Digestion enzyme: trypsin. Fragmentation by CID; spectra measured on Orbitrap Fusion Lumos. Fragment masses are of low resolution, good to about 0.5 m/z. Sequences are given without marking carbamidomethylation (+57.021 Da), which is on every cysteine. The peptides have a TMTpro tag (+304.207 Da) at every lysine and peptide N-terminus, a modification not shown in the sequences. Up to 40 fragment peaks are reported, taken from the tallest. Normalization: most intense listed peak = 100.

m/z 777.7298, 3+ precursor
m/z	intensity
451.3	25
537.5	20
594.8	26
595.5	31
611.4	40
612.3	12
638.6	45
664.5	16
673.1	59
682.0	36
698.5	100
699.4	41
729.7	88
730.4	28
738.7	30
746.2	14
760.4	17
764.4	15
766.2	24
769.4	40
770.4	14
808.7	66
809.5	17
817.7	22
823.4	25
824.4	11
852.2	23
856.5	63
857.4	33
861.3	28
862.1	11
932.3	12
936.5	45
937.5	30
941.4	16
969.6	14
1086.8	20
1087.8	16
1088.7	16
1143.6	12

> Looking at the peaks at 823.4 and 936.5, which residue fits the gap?
Gap: 113.1 | Match: leucine or isoleucine (L/I) | Residue mass: 113.1

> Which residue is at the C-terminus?
K, lysine.

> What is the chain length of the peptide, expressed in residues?
Residue count: 15.

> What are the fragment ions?
* 451.3 = y1+ +K
* 611.4 = y2+ +C
* 769.4 = y4+ +AS
* 856.5 = y5+ +S
* 969.6 = y6+ +L
* 1143.6 = y8+ +SS
* 823.4 = b4+
* 936.5 = b5+ +I
* 537.5 = b6++ +H
* 594.8 = b7++ +D
* 638.6 = b8++ +S
* 682.0 = b9++ +S
* 738.7 = b10++ +L
* 817.7 = b12++ +SA
* 861.3 = b13++ +S
* 941.4 = b14++ +C
* 746.2 = y11-H2O++
* 673.1 = b9-H2O++
* 852.2 = b13-H2O++
* 698.5 = y3+ or y10++
* 612.3 = y2+ 13C
* 770.4 = y4+ 13C
* 824.4 = b4+ 13C
* 857.4 = y5+ 13C
* 937.5 = b5+ 13C

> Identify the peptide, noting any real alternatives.
TCAWIHDSSLSASCK [near certain]